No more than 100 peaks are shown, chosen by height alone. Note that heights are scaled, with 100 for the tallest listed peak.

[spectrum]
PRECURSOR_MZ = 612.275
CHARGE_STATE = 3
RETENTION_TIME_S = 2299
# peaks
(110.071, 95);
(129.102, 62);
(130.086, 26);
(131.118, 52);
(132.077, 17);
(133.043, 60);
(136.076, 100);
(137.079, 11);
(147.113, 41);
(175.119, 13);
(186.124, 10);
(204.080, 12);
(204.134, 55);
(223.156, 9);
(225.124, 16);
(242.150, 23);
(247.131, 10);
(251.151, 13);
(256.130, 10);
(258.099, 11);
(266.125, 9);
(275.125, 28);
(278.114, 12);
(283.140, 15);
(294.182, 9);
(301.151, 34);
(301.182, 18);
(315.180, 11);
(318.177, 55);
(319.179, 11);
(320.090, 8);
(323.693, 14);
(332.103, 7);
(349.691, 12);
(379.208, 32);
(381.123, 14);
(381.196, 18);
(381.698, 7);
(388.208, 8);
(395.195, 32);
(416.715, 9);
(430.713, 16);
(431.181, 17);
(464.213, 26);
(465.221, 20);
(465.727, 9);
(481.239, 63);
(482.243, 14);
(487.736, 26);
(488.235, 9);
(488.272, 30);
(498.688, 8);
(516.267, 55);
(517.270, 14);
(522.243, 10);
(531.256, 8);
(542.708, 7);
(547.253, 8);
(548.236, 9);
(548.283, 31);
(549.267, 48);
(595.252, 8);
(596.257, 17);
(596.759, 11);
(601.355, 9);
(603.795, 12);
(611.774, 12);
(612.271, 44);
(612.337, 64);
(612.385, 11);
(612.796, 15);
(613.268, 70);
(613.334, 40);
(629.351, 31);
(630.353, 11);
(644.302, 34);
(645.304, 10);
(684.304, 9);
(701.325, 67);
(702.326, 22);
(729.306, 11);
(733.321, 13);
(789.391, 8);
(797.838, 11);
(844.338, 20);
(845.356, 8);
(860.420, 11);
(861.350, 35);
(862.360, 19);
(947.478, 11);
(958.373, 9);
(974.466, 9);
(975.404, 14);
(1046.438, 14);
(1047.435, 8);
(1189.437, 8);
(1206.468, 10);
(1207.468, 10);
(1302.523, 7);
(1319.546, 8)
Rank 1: LQHHIC(cam)ANC(cam)GYYNGK
Est. probability: 99%
Lower-ranked matches: none
Formula: C78H115N25O23S2
Theoretical neutral mass: 1833.8039 Da
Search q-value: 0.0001
Protein: Large ribosomal subunit protein bL32 (rpmF, A0A857DFU1)
Ions assigned: 110.071 is immonium H; 129.102 is y1-H2O; 130.086 is y1-NH3; 133.043 is immonium C(cam); 136.076 is immonium Y; 137.079 is immonium Y 13C; 147.113 is y1; 186.124 is y2-H2O; 204.134 is y2; 223.156 is internal HI-CO; 225.124 is b2-NH3; 242.150 is b2; 247.131 is internal HH-CO; 251.151 is internal HI; 266.125 is internal QH; 275.125 is internal HH; 278.114 is internal YN; 301.151 is y3-NH3; 315.180 is b5++; 318.177 is y3; 319.179 is y3 13C; 332.103 is internal NC(cam)G; 379.208 is b3; 381.123 is internal C(cam)GY; 388.208 is internal HHI; 395.195 is b6++; 430.713 is b7++; 431.181 is y7++; 464.213 is y4-NH3; 481.239 is y4; 482.243 is y4 13C; 487.736 is b8++; 488.235 is b8++ 13C; 488.272 is a4; 516.267 is b4; 517.270 is b4 13C; 548.236 is internal HHIC(cam); 596.257 is b10++; 596.759 is b10++ 13C; 601.355 is a5; 612.271 is parent+++; 629.351 is b5; 630.353 is b5 13C; 644.302 is y5; 645.304 is y5 13C; 684.304 is y6-NH3; 701.325 is y6; 702.326 is y6 13C; 844.338 is y7-NH3; 860.420 is b7; 861.350 is y7; 862.360 is y7 13C; 958.373 is y8-NH3; 974.466 is b8; 975.404 is y8; 1046.438 is y9; 1047.435 is y9 13C; 1189.437 is y10-NH3; 1206.468 is y10; 1207.468 is y10 13C; 1302.523 is y11-NH3; 1319.546 is y11

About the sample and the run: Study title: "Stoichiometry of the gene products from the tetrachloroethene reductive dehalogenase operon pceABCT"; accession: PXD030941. The sample originates from Dehalobacter restrictus. enzyme=trypsin. Which instrument and fragmentation? Orbitrap Exploris 480 and HCD.